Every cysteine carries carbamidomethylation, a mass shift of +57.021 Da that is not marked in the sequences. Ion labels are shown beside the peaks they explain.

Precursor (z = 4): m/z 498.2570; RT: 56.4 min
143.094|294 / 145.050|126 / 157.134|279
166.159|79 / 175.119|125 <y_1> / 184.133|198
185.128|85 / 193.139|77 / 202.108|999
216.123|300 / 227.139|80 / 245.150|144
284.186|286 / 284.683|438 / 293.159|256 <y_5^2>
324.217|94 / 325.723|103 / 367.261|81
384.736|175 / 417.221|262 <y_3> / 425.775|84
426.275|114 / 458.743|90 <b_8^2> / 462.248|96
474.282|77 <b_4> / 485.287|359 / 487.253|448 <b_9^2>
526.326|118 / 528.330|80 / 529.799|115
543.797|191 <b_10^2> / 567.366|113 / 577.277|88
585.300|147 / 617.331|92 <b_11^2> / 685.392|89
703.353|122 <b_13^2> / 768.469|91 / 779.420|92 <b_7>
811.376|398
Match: RVFAFASHGLFN(+0.98)GPANQR - 95%
Elemental formula: C90H132N28O24
Theoretical neutral mass: 1988.9969 Da
Explained intensity: 23%
Cleavages seen: 9 of 17
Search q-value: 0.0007
Source protein: ribose-phosphate diphosphokinase (Esi_0252_0005, D7FTL1)
Observed mass: 1988.999 Da

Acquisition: The analysed material came from Ectocarpus siliculosus. The sample: strain: Ec32; material: histones from isolated nuclei; extract: acid-extracted histones, SDS-PAGE gel band, protease digest. Digestion of the proteins employed trypsin. Recorded with HCD fragmentation (instrument: Q Exactive HF-X).